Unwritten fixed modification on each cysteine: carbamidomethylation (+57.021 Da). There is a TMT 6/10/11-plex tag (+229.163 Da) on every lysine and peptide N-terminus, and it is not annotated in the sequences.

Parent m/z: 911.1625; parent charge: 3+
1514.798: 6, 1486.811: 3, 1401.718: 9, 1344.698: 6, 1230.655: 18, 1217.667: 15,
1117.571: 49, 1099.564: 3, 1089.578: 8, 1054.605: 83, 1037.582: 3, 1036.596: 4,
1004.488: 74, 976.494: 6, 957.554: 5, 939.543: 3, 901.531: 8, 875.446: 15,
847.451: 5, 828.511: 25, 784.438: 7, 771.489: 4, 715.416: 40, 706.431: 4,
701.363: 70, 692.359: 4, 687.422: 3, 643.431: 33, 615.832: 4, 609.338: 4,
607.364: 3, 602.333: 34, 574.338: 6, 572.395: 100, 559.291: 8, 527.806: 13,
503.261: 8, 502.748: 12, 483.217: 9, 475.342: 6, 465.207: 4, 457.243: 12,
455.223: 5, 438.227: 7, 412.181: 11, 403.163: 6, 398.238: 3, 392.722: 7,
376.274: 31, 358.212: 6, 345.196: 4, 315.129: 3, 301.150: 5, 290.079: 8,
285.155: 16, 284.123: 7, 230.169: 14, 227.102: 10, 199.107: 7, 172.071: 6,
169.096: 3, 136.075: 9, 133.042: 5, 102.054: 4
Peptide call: DGTVLCELINGLYPEGQAPVK (99%)
PTMs: only the fixed ones
Chemical formula: C116[13C]8H201N27[15N]2O37S
Calculated monoisotopic mass: 2730.4668 Da
Precursor mass error: -0.4 ppm
Taxon: Felis catus
Order not shown by the fragments: G2-T3
Marked peaks: 376.274 y1; 475.342 y2; 572.395 y3; 643.431 y4; 771.489 y5; 828.511 y6; 957.554 y7; 1054.605 y8; 527.806 y8(2+); 1217.667 y9; 609.338 y9(2+); 345.196 b1; 503.261 b3; 602.333 b4; 715.416 b5; 875.446 b6; 1004.488 b7; 1117.571 b8; 1230.655 b9; 1344.698 b10; 1401.718 b11; 1514.798 b12; 939.543 y7-H2O; 1036.596 y8-H2O; 1037.582 y8-NH3; 1099.564 b8-H2O; 574.338 a4; 687.422 a5; 847.451 a6; 976.494 a7; 1089.578 a8; 1486.811 a12; 169.096 int(AP); 172.071 int(NG); 199.107 int(PE-CO); 227.102 int(PE); 284.123 int(PEG); 285.155 int(ING); 290.079 int(CE); 315.129 int(EGQ); 398.238 int(LING); 403.163 int(LCE); 412.181 int(PEGQ); 483.217 int(PEGQA); 102.054 Imm-E; 133.042 Imm-C(cam); 136.075 Imm-Y; 230.169 intact tag

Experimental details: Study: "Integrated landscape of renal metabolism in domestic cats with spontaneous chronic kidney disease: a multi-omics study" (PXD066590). Biological source: Felis catus. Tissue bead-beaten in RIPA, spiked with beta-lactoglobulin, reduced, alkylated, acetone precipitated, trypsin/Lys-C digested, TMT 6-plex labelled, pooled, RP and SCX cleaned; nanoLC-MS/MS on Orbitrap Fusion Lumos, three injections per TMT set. The protein sample was treated with trypsin for digestion. Tandem mass spectra were obtained on Orbitrap Fusion Lumos.